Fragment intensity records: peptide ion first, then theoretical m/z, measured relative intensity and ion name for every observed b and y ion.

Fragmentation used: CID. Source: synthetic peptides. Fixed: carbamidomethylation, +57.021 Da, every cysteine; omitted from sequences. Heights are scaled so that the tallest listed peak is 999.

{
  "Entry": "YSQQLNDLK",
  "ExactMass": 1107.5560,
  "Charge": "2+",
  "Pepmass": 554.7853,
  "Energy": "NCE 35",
  "data": {"245.137": [14, "y4++"], "251.103": [251, "b2"], "260.197": [551, "y2"], "375.224": [263, "y3"], "379.161": [145, "b3"], "429.738": [684, "y7++"], "473.254": [243, "y8++"], "489.267": [875, "y4"], "507.220": [331, "b4"], "602.351": [889, "y5"], "620.304": [320, "b5"], "730.409": [999, "y6"], "734.347": [136, "b6"], "849.374": [617, "b7"], "858.468": [703, "y7"], "945.500": [413, "y8"], "962.458": [157, "b8"]}
}

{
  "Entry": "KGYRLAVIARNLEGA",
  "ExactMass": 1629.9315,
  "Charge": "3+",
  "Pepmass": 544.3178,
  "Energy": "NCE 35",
  "data": {"175.097": [1, "b3++"], "186.124": [2, "b2"], "253.148": [2, "b4++"], "276.119": [15, "y3"], "309.690": [3, "b5++"], "330.177": [1, "y6++"], "345.208": [33, "b6++"], "349.187": [8, "b3"], "365.696": [4, "y7++"], "389.203": [5, "y4"], "394.742": [107, "b7++"], "422.238": [48, "y8++"], "451.285": [116, "b8++"], "486.803": [60, "b9++"], "503.246": [12, "y5"], "505.288": [7, "b4"], "507.291": [3, "y10++"], "564.854": [30, "b10++"], "618.372": [3, "b5"], "621.875": [34, "b11++"], "659.347": [54, "y6"], "689.409": [18, "b6"], "723.415": [37, "y13++"], "730.384": [187, "y7"], "742.938": [519, "b13++"], "751.926": [999, "y14++"], "771.449": [344, "b14++"], "788.478": [46, "b7"], "843.468": [111, "y8"], "901.562": [6, "b8"], "942.537": [20, "y9"], "972.599": [1, "b9"], "1013.574": [3, "y10"], "1126.658": [2, "y11"]}
}

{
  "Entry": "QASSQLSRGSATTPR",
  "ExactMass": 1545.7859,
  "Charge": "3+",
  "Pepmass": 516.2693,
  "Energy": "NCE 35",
  "data": {"175.119": [12, "y1"], "187.113": [7, "y3++"], "200.103": [45, "b2"], "237.637": [26, "y4++"], "272.172": [70, "y2"], "273.156": [28, "y5++"], "287.135": [9, "b3"], "316.672": [17, "y6++"], "345.182": [9, "y7++"], "373.219": [142, "y3"], "374.167": [57, "b4"], "423.233": [214, "y8++"], "429.725": [33, "b8++"], "458.236": [132, "b9++"], "466.749": [999, "y9++"], "474.267": [504, "y4"], "501.752": [99, "b10++"], "502.226": [69, "b5"], "523.291": [401, "y10++"], "537.270": [39, "b11++"], "545.304": [284, "y5"], "587.320": [313, "y11++"], "587.794": [313, "b12++"], "615.310": [11, "b6"], "630.836": [162, "y12++"], "632.336": [91, "y6"], "638.318": [8, "b13++"], "674.352": [964, "y13++"], "689.358": [159, "y7"], "702.342": [7, "b7"], "709.871": [71, "y14++"], "845.459": [5, "y8"], "858.443": [3, "b8"], "915.464": [5, "b9"], "932.491": [1, "y9"]}
}

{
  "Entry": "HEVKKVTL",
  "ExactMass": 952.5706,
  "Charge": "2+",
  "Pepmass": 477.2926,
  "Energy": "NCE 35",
  "data": {"233.150": [265, "y2"], "267.109": [494, "b2"], "311.687": [85, "b5++"], "332.218": [22, "y3"], "361.221": [205, "b6++"], "366.177": [115, "b3"], "408.763": [91, "y7++"], "411.745": [999, "b7++"], "460.313": [150, "y4"], "494.272": [75, "b4"], "588.408": [169, "y5"], "622.367": [125, "b5"], "687.476": [657, "y6"], "721.436": [203, "b6"], "816.519": [224, "y7"], "822.483": [7, "b7"]}
}

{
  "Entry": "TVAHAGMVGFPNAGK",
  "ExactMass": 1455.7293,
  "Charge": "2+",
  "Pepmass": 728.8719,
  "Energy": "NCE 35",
  "data": {"204.134": [2, "y2"], "272.160": [23, "b3"], "275.171": [65, "y3"], "384.197": [55, "b8++"], "389.214": [43, "y4"], "395.216": [18, "y8++"], "409.219": [168, "b4"], "480.257": [320, "b5"], "486.242": [572, "b10++"], "486.267": [572, "y5"], "489.247": [20, "y10++"], "537.278": [290, "b6"], "593.295": [679, "y12++"], "627.308": [260, "b13++"], "628.814": [764, "y13++"], "633.336": [177, "y6"], "655.819": [94, "b14++"], "668.318": [302, "b7"], "678.348": [42, "y14++"], "690.357": [595, "y7"], "767.387": [313, "b8"], "789.425": [322, "y8"], "824.408": [188, "b9"], "920.466": [260, "y9"], "971.477": [563, "b10"], "977.487": [999, "y10"], "1048.524": [679, "y11"], "1068.530": [38, "b11"], "1182.572": [51, "b12"], "1185.583": [63, "y12"], "1253.609": [87, "b13"], "1256.620": [89, "y13"], "1310.631": [84, "b14"], "1355.689": [3, "y14"]}
}

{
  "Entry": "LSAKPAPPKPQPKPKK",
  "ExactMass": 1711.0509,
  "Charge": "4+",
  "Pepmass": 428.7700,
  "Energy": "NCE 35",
  "data": {"138.108": [2, "y2++"], "147.113": [31, "y1"], "201.123": [83, "b2"], "249.158": [4, "b5++"], "272.160": [5, "b3"], "284.676": [27, "b6++"], "297.520": [39, "b9+++"], "299.208": [5, "y5++"], "329.871": [3, "b10+++"], "333.203": [86, "b7++"], "372.261": [57, "y3"], "372.557": [57, "b11+++"], "381.729": [10, "b8++"], "382.245": [119, "y10+++"], "411.763": [81, "y7++"], "438.275": [102, "y12+++"], "445.777": [11, "b9++"], "447.606": [13, "b13+++"], "475.811": [35, "y8++"], "479.957": [10, "b14+++"], "480.973": [54, "y13+++"], "497.308": [21, "b5"], "500.355": [44, "y4"], "504.652": [128, "y14+++"], "522.656": [999, "b15+++"], "524.337": [301, "y9++"], "533.663": [620, "y15+++"], "558.332": [30, "b11++"], "568.345": [159, "b6"], "572.864": [219, "y10++"], "597.408": [18, "y5"], "606.859": [11, "b12++"], "608.382": [17, "y11++"], "656.909": [480, "y12++"], "665.398": [17, "b7"], "670.906": [28, "b13++"], "725.467": [1, "y6"], "756.475": [1, "y14++"], "822.520": [34, "y7"], "890.546": [11, "b9"], "950.615": [1, "y8"], "1047.667": [1, "y9"], "1144.720": [1, "y10"]}
}

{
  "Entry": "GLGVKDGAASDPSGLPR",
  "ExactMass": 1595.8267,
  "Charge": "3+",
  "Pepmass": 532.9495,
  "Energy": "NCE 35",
  "data": {"171.113": [22, "b2"], "175.119": [8, "y1"], "193.132": [1, "y3++"], "228.134": [11, "b3"], "228.152": [11, "b5++"], "265.158": [3, "y5++"], "272.172": [73, "y2"], "313.685": [971, "y6++"], "314.177": [971, "b7++"], "327.203": [43, "b4"], "349.695": [4, "b8++"], "371.198": [126, "y7++"], "385.214": [68, "b9++"], "385.256": [68, "y3"], "414.714": [84, "y8++"], "428.730": [66, "b10++"], "442.277": [92, "y4"], "450.233": [21, "y9++"], "455.298": [10, "b5"], "485.751": [13, "y10++"], "486.243": [999, "b11++"], "514.262": [32, "y11++"], "529.309": [18, "y5"], "570.325": [6, "b6"], "571.775": [6, "y12++"], "578.286": [45, "b13++"], "606.796": [17, "b14++"], "626.362": [595, "y6"], "627.346": [195, "b7"], "635.823": [22, "y13++"], "663.338": [60, "b15++"], "685.357": [19, "y14++"], "698.383": [50, "b8"], "711.865": [8, "b16++"], "713.868": [114, "y15++"], "741.389": [57, "y7"], "769.420": [80, "b9"], "770.410": [33, "y16++"], "828.421": [26, "y8"], "856.452": [53, "b10"], "899.458": [3, "y9"], "971.479": [318, "b11"], "1027.517": [3, "y11"], "1068.532": [1, "b12"], "1155.564": [1, "b13"], "1212.585": [1, "b14"]}
}

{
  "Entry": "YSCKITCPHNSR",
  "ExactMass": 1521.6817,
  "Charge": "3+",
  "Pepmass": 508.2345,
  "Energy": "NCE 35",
  "data": {"175.119": [29, "y1"], "188.601": [8, "y3++"], "251.103": [98, "b2"], "257.130": [128, "y4++"], "262.151": [141, "y2"], "270.118": [2, "b4++"], "305.656": [293, "y5++"], "326.660": [5, "b5++"], "376.194": [350, "y3"], "377.184": [118, "b6++"], "385.672": [196, "y6++"], "411.133": [80, "b3"], "436.196": [355, "y7++"], "457.199": [133, "b7++"], "492.738": [676, "y8++"], "513.253": [128, "y4"], "539.228": [62, "b4"], "556.785": [409, "y9++"], "574.255": [99, "b9++"], "610.306": [976, "y5"], "631.276": [47, "b10++"], "636.800": [999, "y10++"], "652.312": [104, "b5"], "674.792": [32, "b11++"], "680.316": [749, "y11++"], "753.360": [74, "b6"], "770.336": [136, "y6"], "871.384": [169, "y7"], "913.391": [93, "b7"], "984.468": [88, "y8"], "1010.443": [5, "b8"], "1112.563": [5, "y9"], "1261.545": [1, "b10"]}
}

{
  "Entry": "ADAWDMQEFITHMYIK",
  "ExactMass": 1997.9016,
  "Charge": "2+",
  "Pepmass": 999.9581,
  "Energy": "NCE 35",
  "data": {"423.260": [106, "y3"], "444.188": [61, "b4"], "554.301": [213, "y4"], "559.215": [92, "b5"], "655.334": [55, "y10++"], "690.255": [187, "b6"], "691.360": [241, "y5"], "720.854": [273, "y11++"], "723.311": [52, "b12++"], "778.368": [208, "y12++"], "792.407": [734, "y6"], "818.314": [139, "b7"], "870.363": [93, "b14++"], "871.407": [339, "y13++"], "905.491": [339, "y7"], "906.926": [999, "y14++"], "926.905": [141, "b15++"], "947.356": [92, "b8"], "964.440": [301, "y15++"], "1052.560": [511, "y8"], "1094.425": [146, "b9"], "1181.602": [420, "y9"], "1207.509": [146, "b10"], "1308.557": [61, "b11"], "1309.661": [261, "y10"], "1440.701": [235, "y11"], "1445.615": [117, "b12"], "1555.728": [217, "y12"], "1576.656": [184, "b13"], "1739.719": [195, "b14"], "1741.808": [70, "y13"], "1852.803": [119, "b15"]}
}

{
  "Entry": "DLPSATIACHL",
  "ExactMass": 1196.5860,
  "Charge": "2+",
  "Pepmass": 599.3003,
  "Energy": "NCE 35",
  "data": {"229.118": [16, "b2"], "269.161": [8, "y2"], "307.160": [1, "y5++"], "326.171": [4, "b3"], "393.202": [1, "y7++"], "413.203": [4, "b4"], "429.191": [28, "y3"], "484.240": [28, "b5"], "485.245": [999, "y9++"], "500.229": [75, "y4"], "533.753": [45, "b10++"], "541.787": [19, "y10++"], "585.288": [16, "b6"], "613.313": [28, "y5"], "698.372": [32, "b7"], "714.360": [55, "y6"], "769.409": [16, "b8"], "785.397": [20, "y7"], "872.429": [17, "y8"], "929.440": [8, "b9"], "969.482": [74, "y9"], "1066.499": [3, "b10"], "1082.566": [1, "y10"]}
}

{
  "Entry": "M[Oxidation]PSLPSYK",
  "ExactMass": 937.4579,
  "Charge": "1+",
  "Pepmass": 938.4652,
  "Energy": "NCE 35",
  "data": {"310.176": [43, "y2"], "332.127": [10, "b3"], "397.208": [42, "y3"], "445.212": [62, "b4"], "494.261": [999, "y4"], "542.264": [13, "b5"], "607.345": [188, "y5"], "629.296": [36, "b6"], "694.377": [512, "y6"], "791.430": [55, "y7"], "792.360": [214, "b7"]}
}

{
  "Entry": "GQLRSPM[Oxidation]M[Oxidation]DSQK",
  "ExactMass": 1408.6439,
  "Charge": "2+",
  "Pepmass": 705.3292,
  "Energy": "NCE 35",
  "data": {"275.171": [23, "y2"], "299.171": [32, "b3"], "320.182": [11, "b6++"], "362.203": [806, "y3"], "455.272": [150, "b4"], "477.230": [75, "y4"], "478.197": [85, "y8++"], "524.731": [141, "b9++"], "542.305": [184, "b5"], "556.247": [66, "y9++"], "568.247": [114, "b10++"], "612.789": [237, "y10++"], "624.266": [178, "y5"], "632.276": [523, "b11++"], "676.818": [207, "y11++"], "771.301": [11, "y6"], "786.393": [163, "b7"], "868.354": [222, "y7"], "933.428": [130, "b8"], "955.386": [187, "y8"], "1048.455": [999, "b9"], "1111.487": [59, "y9"], "1135.487": [122, "b10"], "1224.571": [14, "y10"], "1263.546": [252, "b11"], "1352.630": [13, "y11"]}
}

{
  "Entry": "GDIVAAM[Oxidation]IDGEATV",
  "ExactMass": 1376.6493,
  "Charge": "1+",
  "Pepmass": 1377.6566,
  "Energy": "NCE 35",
  "data": {"527.282": [67, "b6"], "591.262": [9, "y6"], "674.318": [119, "b7"], "704.346": [118, "y7"], "787.402": [273, "b8"], "851.382": [73, "y8"], "902.429": [179, "b9"], "922.419": [70, "y9"], "959.450": [75, "b10"], "993.456": [145, "y10"], "1088.493": [784, "b11"], "1092.524": [53, "y11"], "1159.530": [999, "b12"], "1205.608": [19, "y12"], "1260.578": [858, "b13"], "1320.635": [17, "y13"]}
}